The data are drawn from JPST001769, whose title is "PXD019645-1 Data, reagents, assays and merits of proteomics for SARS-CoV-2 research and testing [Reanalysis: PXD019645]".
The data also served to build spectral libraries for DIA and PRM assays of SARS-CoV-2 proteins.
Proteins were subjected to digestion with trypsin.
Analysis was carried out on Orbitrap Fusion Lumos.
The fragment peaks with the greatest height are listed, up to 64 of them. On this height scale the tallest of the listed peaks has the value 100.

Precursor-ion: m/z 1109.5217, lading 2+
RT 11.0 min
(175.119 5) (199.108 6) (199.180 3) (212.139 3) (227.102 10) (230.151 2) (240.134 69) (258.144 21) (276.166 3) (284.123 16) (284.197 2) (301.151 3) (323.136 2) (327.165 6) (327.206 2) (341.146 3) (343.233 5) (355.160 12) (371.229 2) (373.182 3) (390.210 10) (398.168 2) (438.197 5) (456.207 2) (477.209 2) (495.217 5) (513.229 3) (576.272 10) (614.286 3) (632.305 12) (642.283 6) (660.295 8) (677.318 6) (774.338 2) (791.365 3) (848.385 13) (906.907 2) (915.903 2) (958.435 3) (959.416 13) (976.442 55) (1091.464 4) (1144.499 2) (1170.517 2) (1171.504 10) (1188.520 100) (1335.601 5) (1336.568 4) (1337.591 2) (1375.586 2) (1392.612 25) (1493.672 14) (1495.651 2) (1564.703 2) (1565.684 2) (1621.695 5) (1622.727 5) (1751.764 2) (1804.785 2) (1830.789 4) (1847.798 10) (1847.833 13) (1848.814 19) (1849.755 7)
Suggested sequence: GSLIPEGATGFPDQGNTGENTR [0.99]
Modified residues: none
Chemical formula: C92H144N28O36
Theoretical neutral mass: 2217.0298 Da
Matched intensity: 84%
Bonds covered: 17 of 21
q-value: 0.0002
Observed mass: 2217.029 Da
Order not shown by the fragments: G1-L3, P5-E6, G18-E19
Assignments: 175.12 (y1); 199.11 (int(PE-CO)); 227.10 (int(PE)); 230.15 (a3); 240.13 (b3-H2O); 258.14 (b3); 276.17 (y2); 284.12 (int(PEG)); 341.15 (int(PDQ)); 343.23 (a4); 355.16 (int(PEGA)); 371.23 (b4); 373.18 (y3-NH3); 390.21 (y3); 398.17 (int(PDQG)); 456.21 (int(PEGAT)); 513.23 (int(PEGATG)); 576.27 (y5); 660.30 (y6-NH3); 677.32 (y6); 774.34 (y7-NH3); 791.37 (y7); 848.39 (y8); 915.90 (y18-NH3 2+); 958.44 (y9-H2O); 959.42 (y9-NH3); 976.44 (y9); 1091.46 (y10); 1170.52 (y11-H2O); 1171.50 (y11-NH3); 1188.52 (y11); 1335.60 (y12); 1375.59 (y13-NH3); 1392.61 (y13); 1493.67 (y14); 1564.70 (y15); 1621.70 (y16); 1830.79 (y18-NH3); 1847.80 (y18); 1848.81 (y18 iso1)